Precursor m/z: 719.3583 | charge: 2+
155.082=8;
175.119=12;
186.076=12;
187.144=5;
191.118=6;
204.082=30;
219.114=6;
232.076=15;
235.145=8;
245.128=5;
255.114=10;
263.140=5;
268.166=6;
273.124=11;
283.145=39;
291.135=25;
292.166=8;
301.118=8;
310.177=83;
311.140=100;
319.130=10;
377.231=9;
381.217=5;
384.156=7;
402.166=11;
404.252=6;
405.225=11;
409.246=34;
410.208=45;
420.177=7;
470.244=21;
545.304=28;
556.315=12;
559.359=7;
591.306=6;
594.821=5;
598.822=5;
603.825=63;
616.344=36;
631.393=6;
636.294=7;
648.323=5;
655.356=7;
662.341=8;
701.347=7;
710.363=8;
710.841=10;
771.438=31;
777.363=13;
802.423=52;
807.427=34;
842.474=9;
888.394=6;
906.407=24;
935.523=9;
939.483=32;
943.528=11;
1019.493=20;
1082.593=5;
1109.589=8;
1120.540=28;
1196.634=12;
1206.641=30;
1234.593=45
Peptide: FAEM[Oxidation]TAPDTAIVR [0.90]
Elemental formula: C62H100N16O21S
Calculated mass: 1436.6970 Da
Share of listed intensity explained: 8%
Bonds covered: 6 of 12
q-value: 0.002
Precursor neutral mass: 1436.702 Da
Order taken from the database: F1-A2, E3-M4, P7-D8, T9-V12
Fragment annotation:
| m/z | ion |
|---|---|
| 771.44 | y7 |
| 175.12 | y1 |
| 943.53 | y9 |
| 710.84 | prec-17^2 |
| 842.47 | y8 |
| 559.36 | y5 |
| 191.12 | a2 |
| 219.11 | b2 |

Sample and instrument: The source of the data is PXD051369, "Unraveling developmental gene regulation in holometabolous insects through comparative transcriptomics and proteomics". The specimen is from Bombyx mori. The sample: material: whole animal; time: pupa, day 3 post-pupation; stage: pupa. The protease here was trypsin. Run on Orbitrap Exploris 480, fragmented with HCD.